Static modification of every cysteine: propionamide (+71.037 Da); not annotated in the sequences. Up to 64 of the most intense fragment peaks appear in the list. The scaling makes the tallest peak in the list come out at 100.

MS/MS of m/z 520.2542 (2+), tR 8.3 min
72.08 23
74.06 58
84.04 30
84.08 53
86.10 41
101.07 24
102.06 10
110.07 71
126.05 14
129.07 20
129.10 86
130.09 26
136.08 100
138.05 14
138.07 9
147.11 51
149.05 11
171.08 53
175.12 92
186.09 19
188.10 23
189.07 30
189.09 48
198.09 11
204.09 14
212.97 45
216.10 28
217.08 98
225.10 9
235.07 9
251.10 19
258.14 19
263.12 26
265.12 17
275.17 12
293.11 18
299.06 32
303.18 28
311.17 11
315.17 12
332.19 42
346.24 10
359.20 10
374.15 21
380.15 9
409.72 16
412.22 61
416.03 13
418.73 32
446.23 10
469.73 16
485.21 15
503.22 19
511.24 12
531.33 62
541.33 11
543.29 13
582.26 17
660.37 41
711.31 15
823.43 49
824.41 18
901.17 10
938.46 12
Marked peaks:
147.11 → y1
346.24 → y3
531.33 → y5
660.37 → y6
823.43 → y7
412.22 → y7^2+
938.46 → y8
469.73 → y8^2+
217.08 → b2
380.15 → b3
129.10 → y1-H2O
130.09 → y1-NH3
74.06 → a1
189.09 → a2
511.24 → precursor-H2O^2+
84.04 → E-H2O immonium
84.08 → K-NH3 immonium
101.07 → Q immonium
102.06 → E immonium
136.08 → Y immonium
Best candidate: TDYEGQAKK (confidence 99%)
Modified residues: none | Source protein: Acylglycerol kinase, mitochondrial (AGK, A6QR07) | Species: Bos taurus | Residues the ladder does not order: G5-Q6, A7-K8

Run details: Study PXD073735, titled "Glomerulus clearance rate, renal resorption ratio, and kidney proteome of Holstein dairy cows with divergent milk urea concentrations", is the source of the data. In terms of species, the sample is from Bos taurus. Conditions of this sample: strain: German Holstein; material: kidney cortex and medulla; medium: total mixed ration, 15% crude protein. Enzyme: trypsin. Acquisition instrument: Q Exactive HF.